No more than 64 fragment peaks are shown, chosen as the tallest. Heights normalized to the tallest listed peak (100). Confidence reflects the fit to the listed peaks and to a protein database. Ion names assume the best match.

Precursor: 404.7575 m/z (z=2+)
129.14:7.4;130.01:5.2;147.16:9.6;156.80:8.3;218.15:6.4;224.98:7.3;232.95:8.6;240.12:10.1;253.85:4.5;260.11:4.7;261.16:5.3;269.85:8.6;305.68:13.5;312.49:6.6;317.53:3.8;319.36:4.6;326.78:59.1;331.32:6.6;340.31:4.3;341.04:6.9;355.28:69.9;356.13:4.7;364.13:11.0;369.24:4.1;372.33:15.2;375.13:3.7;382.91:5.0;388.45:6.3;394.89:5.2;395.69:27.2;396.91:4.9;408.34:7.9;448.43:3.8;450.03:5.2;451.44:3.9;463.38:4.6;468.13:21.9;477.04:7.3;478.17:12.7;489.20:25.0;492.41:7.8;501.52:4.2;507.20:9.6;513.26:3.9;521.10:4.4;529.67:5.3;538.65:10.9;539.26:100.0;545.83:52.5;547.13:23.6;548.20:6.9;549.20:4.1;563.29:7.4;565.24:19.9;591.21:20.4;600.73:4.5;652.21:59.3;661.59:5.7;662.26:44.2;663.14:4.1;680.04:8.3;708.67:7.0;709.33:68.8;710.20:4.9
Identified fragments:
mz,ion
147.16,y1
218.15,y2
468.13,y4
539.26,y5
652.21,y6
326.78,y6^2+
709.33,y7
355.28,y7^2+
341.04,b4
478.17,b5
591.21,b6
662.26,b7
395.69,prec-18^2+
663.14,b7 isotope
710.20,y7 isotope
Top candidate: VGIAHLAK (confidence 0.99)
Formula: C37H65N11O9 | Precursor error: +4.7 ppm | Protein: Zinc transport system ATP-binding protein (C8U37_10215, A0A2T5IQ06)

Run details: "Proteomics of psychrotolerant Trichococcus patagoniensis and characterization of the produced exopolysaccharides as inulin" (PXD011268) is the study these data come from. Species sampled: Trichococcus patagoniensis. Recorded for this sample: strain: DSM 18806T; material: cells; treatment: growth at 0 °C; extract: French press lysate, in-gel tryptic digest; fraction: gel slice d. Proteolysis was carried out with trypsin. Mass spectrometer LTQ Orbitrap, fragmentation CID. Fragment m/z values are accurate only to about 0.5.